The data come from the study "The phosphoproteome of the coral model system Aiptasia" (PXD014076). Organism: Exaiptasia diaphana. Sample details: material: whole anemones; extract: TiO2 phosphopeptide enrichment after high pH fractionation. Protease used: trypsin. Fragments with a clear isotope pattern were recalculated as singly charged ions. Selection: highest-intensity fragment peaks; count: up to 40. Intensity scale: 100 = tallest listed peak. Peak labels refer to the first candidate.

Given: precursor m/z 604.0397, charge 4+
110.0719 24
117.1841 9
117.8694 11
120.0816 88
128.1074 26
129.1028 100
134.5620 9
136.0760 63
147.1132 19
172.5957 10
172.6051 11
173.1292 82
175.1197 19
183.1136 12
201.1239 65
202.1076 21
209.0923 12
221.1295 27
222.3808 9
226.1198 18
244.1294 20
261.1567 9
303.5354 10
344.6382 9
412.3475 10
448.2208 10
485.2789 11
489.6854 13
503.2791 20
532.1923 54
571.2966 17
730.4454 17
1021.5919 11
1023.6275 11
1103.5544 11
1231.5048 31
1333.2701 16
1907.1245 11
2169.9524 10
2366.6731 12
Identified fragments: 147.1132 [y1 +K] | 261.1567 [y2 +N] | 503.2791 [y4 +EI] | 730.4454 [y6 +VK] | 1103.5544 [y9 +DEE] | 201.1239 [b2 +VT] | 129.1028 [y1-H2O] | 244.1294 [y2-NH3] | 485.2789 [y4-H2O] | 183.1136 [b2-H2O] | 173.1292 [a2] | 120.0816 [imm(F)] | 136.0760 [imm(Y)]
Top hit: VTFDKDEPNTYDEEVKEINK - 0.90
Mods: none; Chemical formula: C105H161N25O40; Calculated monoisotopic mass: 2412.1333 Da; Intensity explained: 55%; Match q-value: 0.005; Organism: Exaiptasia diaphana; Order not fixed by the main ion series: V1-T2, F3-Y11, D12-E14, V15-K16, E17-I18